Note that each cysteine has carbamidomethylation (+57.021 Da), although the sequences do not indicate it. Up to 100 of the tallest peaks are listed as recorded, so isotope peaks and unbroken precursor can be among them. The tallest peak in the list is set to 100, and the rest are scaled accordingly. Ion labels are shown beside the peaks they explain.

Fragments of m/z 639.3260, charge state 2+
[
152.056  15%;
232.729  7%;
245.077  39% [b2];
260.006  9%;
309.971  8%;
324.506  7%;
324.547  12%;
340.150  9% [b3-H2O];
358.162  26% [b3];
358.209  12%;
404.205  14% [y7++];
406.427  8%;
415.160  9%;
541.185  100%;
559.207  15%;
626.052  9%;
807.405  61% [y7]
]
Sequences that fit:
* EDLLPDMAVFK (probable)
Formula: C58H92N12O18S
Mass error: +0.1 ppm
Cleavages seen: 3 of 10
Taxon: Caenorhabditis elegans
Observed mass: 1276.637 Da
Order not fixed by the main ion series: E1-D2, P5-K11

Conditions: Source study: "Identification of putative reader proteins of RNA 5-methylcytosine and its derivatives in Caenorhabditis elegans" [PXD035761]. Sample: Caenorhabditis elegans. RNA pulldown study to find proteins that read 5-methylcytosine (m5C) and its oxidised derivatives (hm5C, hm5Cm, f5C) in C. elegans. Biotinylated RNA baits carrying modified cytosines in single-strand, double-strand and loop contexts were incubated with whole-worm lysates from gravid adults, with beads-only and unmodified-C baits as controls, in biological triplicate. Conditions of this sample: material: whole worm lysate, RNA bait pulldown; time: gravid adult; medium: NGM plates with E. coli HB101. The peptides result from digestion with trypsin. Measurements were performed with Q Exactive as the instrument. Peaks come from MaxQuant's processed lists, in which most multiply charged fragments are given as 1+.